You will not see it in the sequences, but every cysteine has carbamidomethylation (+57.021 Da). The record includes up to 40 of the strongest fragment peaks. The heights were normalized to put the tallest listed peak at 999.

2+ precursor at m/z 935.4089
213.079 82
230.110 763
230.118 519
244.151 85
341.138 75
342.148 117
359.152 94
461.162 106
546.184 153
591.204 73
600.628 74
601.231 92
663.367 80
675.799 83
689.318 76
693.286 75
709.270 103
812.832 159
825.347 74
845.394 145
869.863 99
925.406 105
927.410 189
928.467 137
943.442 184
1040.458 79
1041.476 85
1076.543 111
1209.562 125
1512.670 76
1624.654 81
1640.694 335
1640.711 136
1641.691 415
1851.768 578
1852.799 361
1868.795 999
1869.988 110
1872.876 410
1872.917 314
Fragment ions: y2 (230.110) | y3-H2O (341.138) | y3 (359.152) | b5 (461.162) | b6-NH3 (591.204) | y6 (693.286) | b7 (709.270) | y8-H2O (925.406) | y8 (943.442) | b10 (1040.458) | b15 (1640.694) | b15 M+1 (1641.691)
Match: SGSNDFTFALHGNYEPN
ID confidence: medium, 75%
Lower-ranked matches: something unlisted [very low, 25%]
Precursor neutral mass: 1868.803 Da

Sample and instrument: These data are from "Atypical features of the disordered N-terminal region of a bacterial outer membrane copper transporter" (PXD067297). The sample was sourced from Caulobacter vibrioides NA1000. Experimental condition: strain: NA1000; medium: PYE. Digestion of the proteins employed trypsin. Acquisition instrument: timsTOF Pro.